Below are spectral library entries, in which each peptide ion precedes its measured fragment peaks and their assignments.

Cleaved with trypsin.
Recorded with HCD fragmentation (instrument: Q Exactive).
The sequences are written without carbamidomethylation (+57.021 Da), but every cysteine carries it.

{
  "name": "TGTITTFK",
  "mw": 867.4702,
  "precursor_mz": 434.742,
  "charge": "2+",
  "productMz": [102.055,113.071,115.050,120.081,129.103,130.086,131.082,131.118,147.113,159.077,160.042,169.134,173.092,178.053,185.092,186.124,187.144,197.129,201.087,208.046,214.119,215.139,221.129,226.154,242.114,249.124,254.150,260.124,266.151,272.170,276.170,284.161,294.181,298.176,315.131,316.186,325.183,327.203,332.160,346.704,355.198,375.213,381.214,385.257,395.228,399.224,425.736,438.236,456.299,478.265,496.277,555.362,585.303,603.312,609.361,627.230,649.354,669.407,710.408,737.266,738.258,749.419,755.283,767.430],
  "I": [5,8,6,25,37,25,51,5,41,61,5,12,13,67,7,7,29,8,7,8,14,14,6,9,16,5,7,16,5,5,7,6,49,11,5,6,8,14,8,16,8,41,5,5,41,9,9,8,23,7,100,6,5,5,44,10,6,21,43,5,11,23,17,48],
  "annotation": ["","","","imm F","y1-H2O","y1-NH3","a2","","y1","b2","","","","","","","TI-CO internal","TI-H2O internal","","","","TI internal","TF-CO internal","","b3-H2O","TF internal","","b3","","","y2-H2O","","y2","TIT-H2O internal","","TIT internal","","","","y6-H2O 2+","b4-H2O","y7-H2O 2+","","","y3","","prec-H2O 2+","","","y4-H2O","y4","","","","y5","","","","y6","","","y7-H2O","","y7"]
}
Chance of being right: 99%

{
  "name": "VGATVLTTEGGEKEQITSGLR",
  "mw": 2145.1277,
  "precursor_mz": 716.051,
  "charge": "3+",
  "productMz": [101.072,129.102,157.097,163.111,173.129,175.119,178.053,183.113,185.093,201.123,203.019,210.025,212.103,213.160,216.098,228.135,230.114,254.151,283.177,292.085,301.188,311.171,314.208,329.183,344.157,382.243,400.255,410.241,428.252,432.257,442.267,516.793,523.324,533.304,637.836,646.386,693.355,702.356,743.884,752.883,774.443,785.388,794.397,803.408,850.941,851.431,851.930,859.950,903.484,909.490,960.003,975.504,1024.042,1025.029,1031.580,1217.635,1225.537,1268.579,1274.674,1276.651,1403.693,1404.722,1504.734,1605.783],
  "I": [6,17,53,28,10,14,20,19,6,16,10,23,16,7,7,24,13,8,13,20,7,50,7,18,8,6,9,13,7,13,7,7,7,21,33,13,12,19,6,50,21,8,8,88,8,10,13,100,22,32,20,7,30,16,18,11,7,9,33,8,11,10,14,12],
  "annotation": ["imm Q","a2","b2","","TV-CO internal","y1","","TV-H2O internal","","TV internal","","","GAT-H2O internal","VL internal","","b3","GAT internal","","","","a4","b4-H2O","TVL internal","b4","","","a5","b5-H2O","b5","y4","","","b6-H2O","y5","y12 2+","y6","y13-H2O 2+","y13 2+","y14-H2O 2+","y14 2+","y7","","y15-H2O 2+","y15 2+","y16-H2O 2+","y16-NH3 2+","y16-NH3 2+ 13C","y16 2+","y8","y17 2+","y18 2+","","y20 2+","","y9","y11","","","y12","","y13","","y14","y15"]
}
Chance of being right: 99%

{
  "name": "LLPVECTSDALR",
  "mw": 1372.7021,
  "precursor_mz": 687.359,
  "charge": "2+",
  "productMz": [103.653,121.956,129.102,134.546,136.075,160.042,169.134,175.119,178.053,179.039,180.049,183.150,185.163,187.740,197.129,199.181,210.025,212.022,217.119,219.533,224.277,227.174,294.029,297.028,303.415,326.172,334.858,358.975,359.240,426.826,428.851,438.317,544.416,561.296,565.273,574.275,662.342,662.461,822.379,933.414,951.223,951.421,1050.490,1092.643,1147.540],
  "I": [4,4,4,4,10,8,60,9,54,7,8,4,6,4,39,26,30,5,6,6,5,6,5,7,4,13,4,4,12,5,4,4,5,12,6,50,16,5,37,6,7,100,29,5,54],
  "annotation": ["","","","","","","PV-CO internal","y1","","","","","","","PV internal","a2","","","","","","b2","","","","PVE internal","","","y3","","","","","y5","y10-H2O 2+","y10 2+","y6","","y7","y8-H2O","","y8","y9","","y10"]
}
Chance of being right: 99%